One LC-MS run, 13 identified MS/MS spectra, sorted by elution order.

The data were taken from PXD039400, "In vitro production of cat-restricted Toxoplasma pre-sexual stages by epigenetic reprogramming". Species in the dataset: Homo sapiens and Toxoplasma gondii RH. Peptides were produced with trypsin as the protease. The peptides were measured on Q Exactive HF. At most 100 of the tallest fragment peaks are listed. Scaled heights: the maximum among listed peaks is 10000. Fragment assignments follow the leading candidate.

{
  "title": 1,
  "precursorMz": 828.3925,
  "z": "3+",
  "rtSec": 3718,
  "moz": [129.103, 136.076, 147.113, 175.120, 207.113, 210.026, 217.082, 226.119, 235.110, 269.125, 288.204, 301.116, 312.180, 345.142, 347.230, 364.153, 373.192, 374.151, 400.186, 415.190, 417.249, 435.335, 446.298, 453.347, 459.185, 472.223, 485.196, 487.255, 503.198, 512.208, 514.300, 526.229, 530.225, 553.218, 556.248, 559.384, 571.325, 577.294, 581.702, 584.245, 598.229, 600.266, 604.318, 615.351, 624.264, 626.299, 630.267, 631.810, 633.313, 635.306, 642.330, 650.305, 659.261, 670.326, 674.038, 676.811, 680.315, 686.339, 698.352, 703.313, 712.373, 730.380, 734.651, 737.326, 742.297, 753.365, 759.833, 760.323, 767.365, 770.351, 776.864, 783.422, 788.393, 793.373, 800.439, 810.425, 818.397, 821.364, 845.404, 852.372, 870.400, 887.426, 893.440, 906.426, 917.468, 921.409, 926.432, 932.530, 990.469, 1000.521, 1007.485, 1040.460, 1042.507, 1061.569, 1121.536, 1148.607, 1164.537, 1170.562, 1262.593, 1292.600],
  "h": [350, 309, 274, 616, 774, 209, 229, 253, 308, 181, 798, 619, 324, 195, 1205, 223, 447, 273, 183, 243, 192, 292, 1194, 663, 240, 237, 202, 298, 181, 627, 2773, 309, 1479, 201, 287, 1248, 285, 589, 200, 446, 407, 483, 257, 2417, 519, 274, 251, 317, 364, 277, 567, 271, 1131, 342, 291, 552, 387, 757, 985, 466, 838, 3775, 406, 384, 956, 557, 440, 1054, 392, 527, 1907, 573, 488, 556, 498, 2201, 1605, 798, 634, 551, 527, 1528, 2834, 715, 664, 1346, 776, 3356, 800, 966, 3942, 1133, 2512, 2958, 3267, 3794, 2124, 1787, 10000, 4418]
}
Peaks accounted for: y1 +K at 147.113; y3 +TV at 347.230; y4 +V at 446.298; y5 +I at 559.384; y8 +C[+57.0215]NV at 932.530; y9 +E at 1061.569; y10 +S at 1148.607; b2 +SE at 217.082; b3 +Q at 345.142; b4 +N at 459.185; b5 +A at 530.225; b6 +E at 659.261; b7 +T at 760.323; y1-H2O at 129.103; b5-H2O at 512.208; b7-H2O at 742.297
Peptide call: SEQNAETQSTASTSEC[+57.0215]NVIVTVK
Confidence in the match: near certain
Formula: C99H167N29O43S
Likely co-fragmented peptide: SFEGNNNYDTPELR (2+, m/z 828.37): y1 at 175.120; b2 at 235.110; y2 at 288.204; b3 at 364.153; y3 at 417.249; y4 at 514.300; y5 at 615.351; y6 at 730.380; y7 at 893.440; y8 at 1007.485; y11 at 1292.600

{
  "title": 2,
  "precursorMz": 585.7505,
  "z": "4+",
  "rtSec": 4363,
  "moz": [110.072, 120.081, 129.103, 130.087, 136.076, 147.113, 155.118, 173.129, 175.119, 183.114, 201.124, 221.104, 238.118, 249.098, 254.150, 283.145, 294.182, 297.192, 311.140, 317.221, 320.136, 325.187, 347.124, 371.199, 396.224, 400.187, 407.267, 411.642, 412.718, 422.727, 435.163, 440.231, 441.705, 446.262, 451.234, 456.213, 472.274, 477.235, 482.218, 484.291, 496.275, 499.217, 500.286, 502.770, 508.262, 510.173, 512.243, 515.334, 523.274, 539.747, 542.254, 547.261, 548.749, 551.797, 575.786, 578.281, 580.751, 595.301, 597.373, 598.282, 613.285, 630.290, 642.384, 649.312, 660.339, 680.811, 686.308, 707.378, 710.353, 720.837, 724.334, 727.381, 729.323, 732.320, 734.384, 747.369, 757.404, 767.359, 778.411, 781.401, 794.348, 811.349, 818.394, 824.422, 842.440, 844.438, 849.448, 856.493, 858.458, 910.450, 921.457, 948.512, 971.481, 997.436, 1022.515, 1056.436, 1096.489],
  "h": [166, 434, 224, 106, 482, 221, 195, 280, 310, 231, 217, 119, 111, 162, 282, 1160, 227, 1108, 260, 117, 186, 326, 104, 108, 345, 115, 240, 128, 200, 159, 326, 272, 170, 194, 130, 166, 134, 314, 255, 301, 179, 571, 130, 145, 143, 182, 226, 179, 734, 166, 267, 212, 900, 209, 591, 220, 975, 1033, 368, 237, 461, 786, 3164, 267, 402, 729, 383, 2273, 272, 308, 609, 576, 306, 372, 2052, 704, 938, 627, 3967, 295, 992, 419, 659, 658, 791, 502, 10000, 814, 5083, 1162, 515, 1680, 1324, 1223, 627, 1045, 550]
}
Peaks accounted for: y1 +R at 175.119; y4 +GHA at 440.231; y6 +HM[+15.9949] at 724.334; y7 +S at 811.349; y8(2+) +A at 441.705; y9 +D at 997.436; y9(2+) at 499.217; y10(2+) +Y at 580.751; y11(2+) +V at 630.290; y12(2+) +T at 680.811; y13(2+) +P at 729.323; y5-CH4SO at 523.274; y6-CH4SO at 660.339; y7-CH4SO at 747.369; y7-NH3 at 794.348; y10-CH4SO at 1096.489; y10-CH4SO(2+) at 548.749; y11-CH4SO(2+) at 598.282; imm(H) at 110.072; imm(Y) at 136.076
Peptide call: VC[+57.0215]WYGC[+57.0215]GPTVYDASHM[+15.9949]GHAR
Confidence in the match: very likely
Formula: C100H142N30O30S3
Likely co-fragmented peptide: FYTDPVEAVK (2+, m/z 584.80): y1 at 147.113; b2 at 311.140; y3 at 317.221; y4 at 446.262; y6 at 642.384; y8 at 858.458

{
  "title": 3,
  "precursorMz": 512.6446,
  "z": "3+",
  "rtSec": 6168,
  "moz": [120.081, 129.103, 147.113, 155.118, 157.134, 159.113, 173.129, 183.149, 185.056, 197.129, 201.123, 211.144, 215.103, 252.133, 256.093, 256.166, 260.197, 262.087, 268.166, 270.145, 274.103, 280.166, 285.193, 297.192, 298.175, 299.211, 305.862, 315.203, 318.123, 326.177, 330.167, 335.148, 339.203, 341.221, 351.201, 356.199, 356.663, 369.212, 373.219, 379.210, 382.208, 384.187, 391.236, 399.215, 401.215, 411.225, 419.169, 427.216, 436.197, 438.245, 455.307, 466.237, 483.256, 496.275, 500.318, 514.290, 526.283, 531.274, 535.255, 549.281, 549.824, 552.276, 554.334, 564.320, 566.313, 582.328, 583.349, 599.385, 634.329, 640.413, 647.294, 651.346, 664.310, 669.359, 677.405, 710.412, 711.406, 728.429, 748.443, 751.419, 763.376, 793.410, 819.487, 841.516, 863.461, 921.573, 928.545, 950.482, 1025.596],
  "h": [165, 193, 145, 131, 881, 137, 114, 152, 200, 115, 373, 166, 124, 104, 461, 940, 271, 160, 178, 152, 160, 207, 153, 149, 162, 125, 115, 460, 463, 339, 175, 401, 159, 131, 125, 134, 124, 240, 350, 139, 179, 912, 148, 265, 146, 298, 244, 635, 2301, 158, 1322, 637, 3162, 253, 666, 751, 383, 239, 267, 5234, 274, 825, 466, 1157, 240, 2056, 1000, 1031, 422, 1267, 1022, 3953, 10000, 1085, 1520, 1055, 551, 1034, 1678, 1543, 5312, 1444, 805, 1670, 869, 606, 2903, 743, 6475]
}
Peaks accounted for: y1 +K at 147.113; y3 +PA at 315.203; y5 +GK at 500.318; y6 +V at 599.385; y7 +E at 728.429; y8 +L at 841.516; y9 +S at 928.545; y10 +P at 1025.596; b3 +ALA at 256.166; y1-H2O at 129.103; y2-NH3 at 201.123; y3-H2O at 297.192; y3-NH3 at 298.175; y7-H2O at 710.412; y7-NH3 at 711.406; b8-H2O at 677.405; a2 at 157.134; int. VGK at 285.193; int. SLE at 330.167; int. LAPS at 369.212; int. PSLE at 427.216; int. PSLEV at 526.283
Peptide call: ALAALAPSLEVGKPAK
Confidence in the match: near certain
Formula: C70H122N18O20

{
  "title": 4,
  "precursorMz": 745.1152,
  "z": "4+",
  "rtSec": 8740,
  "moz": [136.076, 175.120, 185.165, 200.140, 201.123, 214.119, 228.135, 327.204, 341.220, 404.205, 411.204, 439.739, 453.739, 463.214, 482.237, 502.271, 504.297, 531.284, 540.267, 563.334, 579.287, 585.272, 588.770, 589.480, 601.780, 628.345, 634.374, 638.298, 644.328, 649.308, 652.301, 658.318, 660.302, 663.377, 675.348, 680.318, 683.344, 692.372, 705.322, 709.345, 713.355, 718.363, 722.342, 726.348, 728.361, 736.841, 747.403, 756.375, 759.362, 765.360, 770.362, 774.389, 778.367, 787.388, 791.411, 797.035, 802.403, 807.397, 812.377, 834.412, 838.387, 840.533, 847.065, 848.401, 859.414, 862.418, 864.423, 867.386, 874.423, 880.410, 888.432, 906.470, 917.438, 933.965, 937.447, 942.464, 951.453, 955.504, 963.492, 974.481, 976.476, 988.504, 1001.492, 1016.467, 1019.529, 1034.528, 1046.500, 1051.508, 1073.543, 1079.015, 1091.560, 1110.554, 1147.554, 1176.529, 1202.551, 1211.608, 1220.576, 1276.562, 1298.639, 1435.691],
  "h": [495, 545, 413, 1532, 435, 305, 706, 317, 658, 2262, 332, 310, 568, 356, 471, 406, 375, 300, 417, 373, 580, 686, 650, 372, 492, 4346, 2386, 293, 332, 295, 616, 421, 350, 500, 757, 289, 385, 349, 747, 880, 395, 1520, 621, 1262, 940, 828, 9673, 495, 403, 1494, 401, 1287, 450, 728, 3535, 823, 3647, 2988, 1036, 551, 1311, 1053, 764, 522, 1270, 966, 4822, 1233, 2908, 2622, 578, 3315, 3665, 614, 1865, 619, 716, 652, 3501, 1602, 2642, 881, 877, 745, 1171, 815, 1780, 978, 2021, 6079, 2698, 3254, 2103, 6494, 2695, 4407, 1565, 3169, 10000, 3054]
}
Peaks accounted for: y1 +R at 175.120; y4 +QIF at 563.334; y5 +A at 634.374; y7 +DD at 864.423; y8 +V at 963.492; y9 +F at 1110.554; y10 +T at 1211.608; y11 +S at 1298.639; y12 +H at 1435.691; y12(2+) at 718.363; y19(2+) at 1079.015; y20(2+) +H at 1147.554; y20(3+) at 765.360; y24(3+) at 917.438; b2 +NL at 228.135; b3 +I at 341.220; b7(2+) at 411.204; b23(3+) at 848.401; y12-H2O(2+) at 709.345; y13-NH3(2+) at 778.367; a2 at 200.140
Peptide call: NLIVDEHGFSHGVHHSTFVDDAQIFR
Confidence in the match: near certain
Formula: C133H193N39O40

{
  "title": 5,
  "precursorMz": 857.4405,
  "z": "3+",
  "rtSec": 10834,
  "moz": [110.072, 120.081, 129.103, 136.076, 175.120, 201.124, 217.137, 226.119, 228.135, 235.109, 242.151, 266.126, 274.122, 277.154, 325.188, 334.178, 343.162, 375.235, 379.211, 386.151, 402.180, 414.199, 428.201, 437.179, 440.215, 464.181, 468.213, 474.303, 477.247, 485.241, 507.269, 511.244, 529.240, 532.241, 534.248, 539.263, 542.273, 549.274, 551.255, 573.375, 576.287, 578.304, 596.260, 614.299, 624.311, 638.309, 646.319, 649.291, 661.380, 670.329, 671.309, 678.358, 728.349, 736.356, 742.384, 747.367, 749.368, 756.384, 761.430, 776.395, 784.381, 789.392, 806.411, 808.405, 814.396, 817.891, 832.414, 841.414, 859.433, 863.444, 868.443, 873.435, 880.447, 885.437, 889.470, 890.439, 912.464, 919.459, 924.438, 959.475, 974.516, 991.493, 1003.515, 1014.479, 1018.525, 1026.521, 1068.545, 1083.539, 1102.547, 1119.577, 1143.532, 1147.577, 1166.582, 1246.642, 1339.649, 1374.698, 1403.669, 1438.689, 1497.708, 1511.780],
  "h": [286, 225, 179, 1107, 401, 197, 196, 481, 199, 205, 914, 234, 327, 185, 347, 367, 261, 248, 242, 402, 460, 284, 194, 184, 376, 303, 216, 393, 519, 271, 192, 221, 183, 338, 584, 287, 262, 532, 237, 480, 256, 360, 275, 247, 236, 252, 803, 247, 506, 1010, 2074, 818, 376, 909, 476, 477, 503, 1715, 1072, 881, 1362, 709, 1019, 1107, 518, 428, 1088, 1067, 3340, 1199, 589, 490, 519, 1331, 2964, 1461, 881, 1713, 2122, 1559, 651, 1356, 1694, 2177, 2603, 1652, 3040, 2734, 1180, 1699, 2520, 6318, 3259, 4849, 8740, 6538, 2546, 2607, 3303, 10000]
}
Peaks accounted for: y1 +R at 175.120; y3 +TV at 375.235; y4 +V at 474.303; y5 +V at 573.375; y7 +GM at 761.430; y9 +EQ at 1018.525; y10 +E at 1147.577; y11 +V at 1246.642; y12 +Q at 1374.698; y13 +H at 1511.780; y13(2+) at 756.384; y16(2+) +AQI at 912.464; y18(2+) +DI at 1026.521; y19(2+) +N at 1083.539; b3 +GLY at 334.178; b7 at 747.367; b15(2+) at 841.414; y15-NH3(2+) at 868.443; b15-H2O(2+) at 832.414; int. NDI at 343.162; int. QIH at 379.211; int. ANDI at 414.199; int. QIHQ at 507.269; imm(H) at 110.072; imm(Y) at 136.076
Peptide call: GLYANDIAQIHQVEEQGMVVTVR
Confidence in the match: near certain
Formula: C111H180N32O36S

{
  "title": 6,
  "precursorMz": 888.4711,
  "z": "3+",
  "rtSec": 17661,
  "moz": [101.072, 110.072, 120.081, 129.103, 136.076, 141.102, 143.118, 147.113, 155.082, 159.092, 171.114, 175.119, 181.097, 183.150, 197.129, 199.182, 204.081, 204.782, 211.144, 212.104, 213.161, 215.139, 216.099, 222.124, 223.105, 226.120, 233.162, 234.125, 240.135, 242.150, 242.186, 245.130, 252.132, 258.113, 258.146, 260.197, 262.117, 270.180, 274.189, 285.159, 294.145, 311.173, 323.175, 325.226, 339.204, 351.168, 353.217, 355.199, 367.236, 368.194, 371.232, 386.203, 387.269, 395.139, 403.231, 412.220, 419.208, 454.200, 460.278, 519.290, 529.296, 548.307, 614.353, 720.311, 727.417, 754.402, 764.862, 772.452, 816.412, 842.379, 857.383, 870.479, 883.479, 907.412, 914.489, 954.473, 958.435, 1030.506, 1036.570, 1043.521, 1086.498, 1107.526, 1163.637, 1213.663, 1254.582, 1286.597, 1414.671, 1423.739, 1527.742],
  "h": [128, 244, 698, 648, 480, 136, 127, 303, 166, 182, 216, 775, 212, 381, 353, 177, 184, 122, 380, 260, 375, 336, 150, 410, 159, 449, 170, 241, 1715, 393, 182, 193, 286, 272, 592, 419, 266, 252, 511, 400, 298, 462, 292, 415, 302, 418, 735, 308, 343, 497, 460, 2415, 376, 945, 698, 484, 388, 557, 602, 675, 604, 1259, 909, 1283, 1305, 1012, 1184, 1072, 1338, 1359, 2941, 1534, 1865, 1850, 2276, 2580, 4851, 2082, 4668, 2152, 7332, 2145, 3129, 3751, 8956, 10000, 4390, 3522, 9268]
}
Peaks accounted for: y1 +R at 175.119; y2 +V at 274.189; y3 +E at 403.231; y6 +SDD at 720.311; y7 +H at 857.383; y8 +T at 958.435; y9 +Q at 1086.498; y11 +TV at 1286.597; y12 +Q at 1414.671; y13 +L at 1527.742; b2 +EK at 258.146; b3 +Q at 386.203; b2-H2O at 240.135; b3-H2O at 368.194; int. LV at 213.161; int. QP at 226.120; int. LQ at 242.150; int. PAAL at 353.217; int. ALVS at 371.232; imm(Q) at 101.072; imm(H) at 110.072
Peptide call: EKQPAALVSLVLQTVQTHSDDEVR
Confidence in the match: near certain
Formula: C114H191N33O40

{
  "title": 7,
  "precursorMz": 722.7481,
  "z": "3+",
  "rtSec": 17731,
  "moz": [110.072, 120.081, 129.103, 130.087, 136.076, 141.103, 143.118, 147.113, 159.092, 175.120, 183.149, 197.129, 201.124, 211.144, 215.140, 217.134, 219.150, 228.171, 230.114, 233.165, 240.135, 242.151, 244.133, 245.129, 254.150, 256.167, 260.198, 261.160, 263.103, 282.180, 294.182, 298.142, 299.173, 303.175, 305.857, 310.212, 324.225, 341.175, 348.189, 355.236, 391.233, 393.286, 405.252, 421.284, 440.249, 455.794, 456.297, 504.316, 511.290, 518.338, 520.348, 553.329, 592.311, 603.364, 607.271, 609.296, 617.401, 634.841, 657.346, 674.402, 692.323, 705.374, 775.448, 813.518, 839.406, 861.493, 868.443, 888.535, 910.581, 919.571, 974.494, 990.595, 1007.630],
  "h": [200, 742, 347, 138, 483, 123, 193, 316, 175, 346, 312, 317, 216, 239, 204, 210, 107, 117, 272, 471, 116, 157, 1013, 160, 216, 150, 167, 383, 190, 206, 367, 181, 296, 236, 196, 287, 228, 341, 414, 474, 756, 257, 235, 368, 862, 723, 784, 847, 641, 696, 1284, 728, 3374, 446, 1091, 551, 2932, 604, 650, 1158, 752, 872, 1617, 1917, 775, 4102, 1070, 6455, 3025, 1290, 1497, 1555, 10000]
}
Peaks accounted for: y1 +K at 147.113; y2 +F at 294.182; y3 +P at 391.233; y7 at 813.518; y8 +P at 910.581; y8(2+) at 455.794; y9 +P at 1007.630; y9(2+) at 504.316; b3 +SGV at 244.133; b6 +YEA at 607.271; y1-H2O at 129.103; y1-NH3 at 130.087; y9-NH3 at 990.595; int. API at 282.180; int. EAP at 298.142; int. LVP at 310.212; int. LPPP at 405.252; int. PPLL at 421.284; int. PITQ at 440.249; int. PPPLL at 518.338; int. PPLLV at 520.348; int. PPPLLV at 617.401; imm(F) at 120.081; imm(Y) at 136.076; y8(2+)+i at 456.297
Peptide call: SGVYEAPITQLPPPLLVPFK
Confidence in the match: very likely
Formula: C105H164N22O27

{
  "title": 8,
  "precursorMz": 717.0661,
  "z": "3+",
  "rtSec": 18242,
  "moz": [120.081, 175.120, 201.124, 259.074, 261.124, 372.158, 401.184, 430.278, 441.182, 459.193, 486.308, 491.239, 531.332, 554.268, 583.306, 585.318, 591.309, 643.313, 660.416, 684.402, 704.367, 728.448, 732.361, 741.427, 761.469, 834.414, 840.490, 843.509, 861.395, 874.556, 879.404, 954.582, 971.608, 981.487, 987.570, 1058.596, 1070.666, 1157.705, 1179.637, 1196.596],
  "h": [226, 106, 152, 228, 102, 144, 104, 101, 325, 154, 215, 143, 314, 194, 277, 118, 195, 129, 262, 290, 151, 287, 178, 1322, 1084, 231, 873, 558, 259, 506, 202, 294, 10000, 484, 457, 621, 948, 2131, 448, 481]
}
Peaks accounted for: y5 at 660.416; y6 +T at 761.469; y7 +L at 874.556; y8 +P at 971.608; y8(2+) at 486.308; y9 +V at 1070.666; y10 +S at 1157.705; b7 at 732.361; b8 +M[+15.9949] at 879.404; y8-NH3 at 954.582; b2-H2O at 259.074; b3-H2O at 372.158; b4-H2O at 459.193; b6-H2O at 643.313; b8-H2O at 861.395; a7 at 704.367; int. LS at 201.124; int. PLTFLR at 728.448; imm(F) at 120.081
Peptide call: EM[+15.9949]LSIAAM[+15.9949]LSVPLTFLRPK
Confidence in the match: very likely
Formula: C97H165N23O27S2

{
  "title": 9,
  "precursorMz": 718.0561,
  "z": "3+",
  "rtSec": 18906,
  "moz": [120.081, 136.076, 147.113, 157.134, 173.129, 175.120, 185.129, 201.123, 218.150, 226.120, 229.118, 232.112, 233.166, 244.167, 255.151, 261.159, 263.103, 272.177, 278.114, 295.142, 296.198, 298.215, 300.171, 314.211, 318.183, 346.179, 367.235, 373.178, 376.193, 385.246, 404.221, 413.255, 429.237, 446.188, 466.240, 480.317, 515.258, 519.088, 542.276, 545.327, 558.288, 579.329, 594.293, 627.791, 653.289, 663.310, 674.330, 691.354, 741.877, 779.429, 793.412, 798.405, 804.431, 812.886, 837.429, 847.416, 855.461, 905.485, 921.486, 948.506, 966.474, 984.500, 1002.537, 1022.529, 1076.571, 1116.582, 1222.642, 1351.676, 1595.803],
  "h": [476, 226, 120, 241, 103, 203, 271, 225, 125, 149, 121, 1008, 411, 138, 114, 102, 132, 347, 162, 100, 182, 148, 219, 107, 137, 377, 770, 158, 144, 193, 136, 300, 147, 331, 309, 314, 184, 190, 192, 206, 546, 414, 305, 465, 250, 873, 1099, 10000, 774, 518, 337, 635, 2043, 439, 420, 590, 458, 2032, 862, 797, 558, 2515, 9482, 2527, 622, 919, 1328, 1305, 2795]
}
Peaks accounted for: y1 +R at 175.120; y3 +YQ at 466.240; y4 +Q at 594.293; y5 +P at 691.354; y5(2+) at 346.179; y6 +L at 804.431; y7 +T at 905.485; y8 +P at 1002.537; y9 +N at 1116.582; b2 +AL at 185.129; b3 +L at 298.215; b4 +S at 385.246; y5-NH3 at 674.330; b4-H2O at 367.235; b5-H2O at 480.317; a2 at 157.134; parent(2+) at 1076.571; int. LS-CO at 173.129; int. LS at 201.123; int. PQ at 226.120; int. LD at 229.118; int. DF at 263.103; int. YN at 278.114; int. SILD at 429.237; imm(F) at 120.081; imm(Y) at 136.076
Peptide call: ALLSILDFYNPTLPQYQR
Confidence in the match: near certain
Formula: C101H154N24O28

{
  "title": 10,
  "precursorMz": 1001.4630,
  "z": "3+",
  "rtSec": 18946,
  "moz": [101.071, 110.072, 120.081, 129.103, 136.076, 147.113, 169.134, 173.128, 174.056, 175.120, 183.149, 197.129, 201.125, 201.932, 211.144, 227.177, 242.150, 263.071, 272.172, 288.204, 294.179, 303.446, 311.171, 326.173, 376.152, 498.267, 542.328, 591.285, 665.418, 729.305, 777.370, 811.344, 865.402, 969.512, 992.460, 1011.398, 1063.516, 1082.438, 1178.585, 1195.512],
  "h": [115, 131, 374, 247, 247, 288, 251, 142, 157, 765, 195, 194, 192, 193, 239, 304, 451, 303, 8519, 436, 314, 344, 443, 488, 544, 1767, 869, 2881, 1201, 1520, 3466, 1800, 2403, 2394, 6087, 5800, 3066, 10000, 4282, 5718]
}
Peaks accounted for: y1 +R at 175.120; y2 +P at 272.172; y5 +GFD at 591.285; y6 +W at 777.370; y8 +QS at 992.460; b10 at 1011.398; b11 +A at 1082.438; b12 +I at 1195.512; b14(2+) +M[+15.9949]D at 729.305; int. LQ at 242.150; int. M[+15.9949]D at 263.071; int. IM[+15.9949]D at 376.152; int. QQLQ at 498.267; imm(Q) at 101.071; imm(H) at 110.072; imm(F) at 120.081
Peptide call: VSGEEGHDEAAIM[+15.9949]DALQQLQSWGFDPR
Confidence in the match: very likely
Formula: C128H192N36O46S

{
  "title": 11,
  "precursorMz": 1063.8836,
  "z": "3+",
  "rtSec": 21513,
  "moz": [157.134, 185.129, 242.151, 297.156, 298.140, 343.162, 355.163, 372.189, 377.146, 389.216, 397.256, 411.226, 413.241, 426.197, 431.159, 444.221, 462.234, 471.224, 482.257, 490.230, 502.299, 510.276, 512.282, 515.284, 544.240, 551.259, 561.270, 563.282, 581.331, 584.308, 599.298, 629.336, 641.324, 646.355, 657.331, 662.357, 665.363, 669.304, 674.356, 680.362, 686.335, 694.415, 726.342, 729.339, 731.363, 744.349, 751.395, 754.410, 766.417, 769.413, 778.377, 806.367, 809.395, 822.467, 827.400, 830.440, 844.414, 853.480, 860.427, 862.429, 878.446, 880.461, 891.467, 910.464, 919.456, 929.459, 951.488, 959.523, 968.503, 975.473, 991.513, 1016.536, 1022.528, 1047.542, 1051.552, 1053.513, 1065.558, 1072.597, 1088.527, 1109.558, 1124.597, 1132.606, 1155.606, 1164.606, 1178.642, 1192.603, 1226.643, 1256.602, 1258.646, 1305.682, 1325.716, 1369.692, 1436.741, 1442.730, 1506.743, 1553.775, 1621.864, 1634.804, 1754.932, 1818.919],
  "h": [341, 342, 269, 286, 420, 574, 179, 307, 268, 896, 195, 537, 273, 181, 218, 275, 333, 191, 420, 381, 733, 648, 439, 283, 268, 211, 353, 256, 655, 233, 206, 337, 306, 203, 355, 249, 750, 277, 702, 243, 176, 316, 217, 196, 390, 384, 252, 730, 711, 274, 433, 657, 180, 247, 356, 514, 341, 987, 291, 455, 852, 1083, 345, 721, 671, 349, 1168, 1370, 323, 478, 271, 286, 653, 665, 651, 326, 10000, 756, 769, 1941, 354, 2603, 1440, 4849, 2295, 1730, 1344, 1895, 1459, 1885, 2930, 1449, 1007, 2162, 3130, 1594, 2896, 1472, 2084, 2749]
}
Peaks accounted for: y3 +NQK at 389.216; y4 +L at 502.299; y5 +Y at 665.363; y6 +T at 766.417; y7 +N at 880.461; y8 +A at 951.488; y9 +A at 1022.528; y10 +S at 1109.558; y11 +M[+15.9949] at 1256.602; y12 +L at 1369.692; y13 +H at 1506.743; y14 +Q at 1634.804; y16 +AL at 1818.919; y19(2+) +ALV at 1051.552; y21(2+) +PE at 1164.606; y23(2+) +ST at 1258.646; b2 +AI at 185.129; b4 +LD at 413.241; b6 +NF at 674.356; b8 +ST at 862.429; b10 +PE at 1088.527; b14 at 1442.730; b22(2+) at 1155.606; y3-NH3 at 372.189; y11-CH4SO at 1192.603; y12-CH4SO at 1305.682; y14-NH3(2+) at 809.395; y16-CH4SO at 1754.932; y21-CH4SO(2+) at 1132.606; y23-CH4SO(2+) at 1226.643; b6-NH3 at 657.331; b7-NH3 at 744.349; b8-H2O at 844.414; a2 at 157.134; a6 at 646.355; int. PEA at 298.140; int. LDN at 343.162; int. DNF at 377.146; int. PEAL at 411.226; int. LDNF at 490.230; int. PEALVA at 581.331
Peptide call: AILDNFSTPEALVALQHLM[+15.9949]SAANTYLNQK
Confidence in the match: near certain
Formula: C141H225N37O45S

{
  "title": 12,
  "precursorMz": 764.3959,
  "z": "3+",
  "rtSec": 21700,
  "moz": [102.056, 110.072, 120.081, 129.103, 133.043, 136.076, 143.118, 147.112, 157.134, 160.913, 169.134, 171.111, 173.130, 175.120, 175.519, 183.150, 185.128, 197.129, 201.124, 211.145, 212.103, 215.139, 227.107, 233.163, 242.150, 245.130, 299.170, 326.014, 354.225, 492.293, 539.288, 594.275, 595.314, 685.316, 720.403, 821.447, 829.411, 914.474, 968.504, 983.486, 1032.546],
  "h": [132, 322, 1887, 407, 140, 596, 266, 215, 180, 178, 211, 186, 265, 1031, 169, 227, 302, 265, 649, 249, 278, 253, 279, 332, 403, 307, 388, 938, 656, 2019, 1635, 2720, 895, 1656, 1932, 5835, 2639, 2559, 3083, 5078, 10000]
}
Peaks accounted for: y1 +R at 175.120; y4 +GFL at 492.293; y6 +VE at 720.403; y7 +T at 821.447; y8 +M[+15.9949] at 968.504; b2 +LA at 185.128; b3 +N at 299.170; b6 +EEQ at 685.316; b9 +INA at 983.486; y9-CH4SO at 1032.546; a2 at 157.134; int. AV-CO at 143.118; int. AV at 171.111; int. TV-CO at 173.130; int. TV at 201.124; int. QI at 242.150; imm(E) at 102.056; imm(F) at 120.081
Peptide call: LANEEQINAVLQM[+15.9949]TVEGFLR
Confidence in the match: very likely
Formula: C99H163N27O33S

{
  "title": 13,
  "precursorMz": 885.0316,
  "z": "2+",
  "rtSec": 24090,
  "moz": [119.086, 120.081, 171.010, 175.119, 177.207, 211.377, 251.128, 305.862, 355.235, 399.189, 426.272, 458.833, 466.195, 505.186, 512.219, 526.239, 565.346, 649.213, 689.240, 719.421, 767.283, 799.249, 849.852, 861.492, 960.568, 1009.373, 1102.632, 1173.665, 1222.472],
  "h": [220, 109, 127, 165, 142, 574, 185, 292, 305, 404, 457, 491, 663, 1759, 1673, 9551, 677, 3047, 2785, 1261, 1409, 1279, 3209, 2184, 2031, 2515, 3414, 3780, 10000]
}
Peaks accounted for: y1 +R at 175.119; y7 at 719.421; y9 +AA at 861.492; y10 +V at 960.568; y12 +AA at 1102.632; y13 +A at 1173.665; b4 at 355.235; b5 +A at 426.272; imm(F) at 120.081
Peptide call: GILAAVAAAAVAAGLFGAVR
Confidence in the match: very likely
Formula: C81H137N23O21